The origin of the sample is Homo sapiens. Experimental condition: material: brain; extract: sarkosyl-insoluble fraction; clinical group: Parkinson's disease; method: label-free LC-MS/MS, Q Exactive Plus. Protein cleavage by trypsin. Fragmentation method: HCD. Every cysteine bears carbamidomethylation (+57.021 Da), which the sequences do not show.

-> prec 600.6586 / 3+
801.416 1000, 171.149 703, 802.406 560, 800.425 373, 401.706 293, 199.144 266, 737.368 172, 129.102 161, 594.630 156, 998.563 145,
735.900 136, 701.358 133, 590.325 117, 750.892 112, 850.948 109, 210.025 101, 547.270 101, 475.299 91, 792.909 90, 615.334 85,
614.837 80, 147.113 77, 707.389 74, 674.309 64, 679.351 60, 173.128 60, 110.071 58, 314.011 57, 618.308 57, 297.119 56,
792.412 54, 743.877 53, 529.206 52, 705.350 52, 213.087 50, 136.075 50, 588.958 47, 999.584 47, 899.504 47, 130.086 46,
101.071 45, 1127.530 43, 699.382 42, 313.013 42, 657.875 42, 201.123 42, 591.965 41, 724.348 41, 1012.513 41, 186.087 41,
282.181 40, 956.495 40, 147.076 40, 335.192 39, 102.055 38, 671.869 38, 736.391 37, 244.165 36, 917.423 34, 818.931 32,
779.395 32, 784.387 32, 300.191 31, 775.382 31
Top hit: VVTVTRNLDPDDTARK
Posterior probability: 99%
Could also be: none close
Modified residues: none | Calculated monoisotopic mass: 1798.9537 Da | Precursor mass error: +0.1 ppm | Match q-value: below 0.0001 | Protein: SH3 and multiple ankyrin repeat domains protein 2 (SHANK2, Q9UPX8) | Species: Homo sapiens | Neutral mass: 1798.954 Da
Peak annotations: 147.113 = y1 +K; 475.299 = y4 +TAR; 590.325 = y5 +D; 705.350 = y6 +D; 802.406 = y7 +P; 401.706 = y7^2; 917.423 = y8 +D; 701.358 = y12^2; 750.892 = y13^2 +V; 801.416 = y14^2 +T; 850.948 = y15^2 +V; 199.144 = b2 +VV; 300.191 = b3 +T; 998.563 = b9; 129.102 = y1-H2O; 130.086 = y1-NH3; 784.387 = y7-H2O; 1012.513 = y9-H2O; 1127.530 = y10-NH3; 792.412 = y14-H2O^2; 792.909 = y14-NH3^2; 282.181 = b3-H2O; 171.149 = a2; 173.128 = int. VT-CO; 201.123 = int. VT; 213.087 = int. DP